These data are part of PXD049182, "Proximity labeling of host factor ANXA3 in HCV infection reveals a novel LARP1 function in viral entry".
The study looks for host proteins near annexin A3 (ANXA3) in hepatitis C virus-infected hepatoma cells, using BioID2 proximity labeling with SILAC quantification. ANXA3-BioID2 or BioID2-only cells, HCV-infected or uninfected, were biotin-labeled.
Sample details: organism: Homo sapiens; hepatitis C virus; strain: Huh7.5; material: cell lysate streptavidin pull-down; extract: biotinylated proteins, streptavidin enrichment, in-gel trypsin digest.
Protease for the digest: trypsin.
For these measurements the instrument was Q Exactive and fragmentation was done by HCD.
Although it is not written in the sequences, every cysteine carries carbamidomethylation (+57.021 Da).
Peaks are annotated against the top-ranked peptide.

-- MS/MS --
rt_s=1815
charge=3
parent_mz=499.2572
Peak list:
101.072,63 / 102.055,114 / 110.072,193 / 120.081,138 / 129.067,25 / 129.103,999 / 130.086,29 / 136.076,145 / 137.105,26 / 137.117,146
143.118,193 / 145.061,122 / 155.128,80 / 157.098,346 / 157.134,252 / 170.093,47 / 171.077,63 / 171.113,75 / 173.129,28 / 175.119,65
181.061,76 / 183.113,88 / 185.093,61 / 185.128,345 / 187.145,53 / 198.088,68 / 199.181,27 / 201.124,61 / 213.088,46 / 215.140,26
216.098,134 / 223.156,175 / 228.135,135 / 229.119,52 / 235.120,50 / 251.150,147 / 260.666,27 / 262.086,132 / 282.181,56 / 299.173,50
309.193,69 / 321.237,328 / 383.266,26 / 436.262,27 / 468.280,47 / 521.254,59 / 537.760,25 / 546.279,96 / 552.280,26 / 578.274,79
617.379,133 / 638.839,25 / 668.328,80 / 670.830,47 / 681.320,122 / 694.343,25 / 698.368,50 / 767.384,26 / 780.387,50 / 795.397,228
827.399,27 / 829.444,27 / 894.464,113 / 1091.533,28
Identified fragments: 185.128 = y1 +R(+10), 321.237 = y2 +K(+8), 436.262 = y3 +D, 694.343 = y5 +EE, 795.397 = y6 +T, 894.464 = y7 +V, 521.254 = y8++ +M(ox), 578.274 = y9++ +N, 157.098 = b2 +GV, 228.135 = b3 +A, 546.279 = y9-CH4SO++, 129.103 = a2, 299.173 = int AIN, 102.055 = imm. E
Candidates:
* GVAINM(ox)VTEEDK(+8)R(+10) (almost certain)
Chemical formula: C48[13C]12H104N12[15N]6O23S
Monoisotopic mass: 1494.7467 Da
Error: +2.0 ppm
From protein: Eukaryotic initiation factor 4A-I (EIF4A1, P60842)
Position in protein: 370-382
Precursor neutral mass: 1494.750 Da
Order not shown by the fragments: G1-V2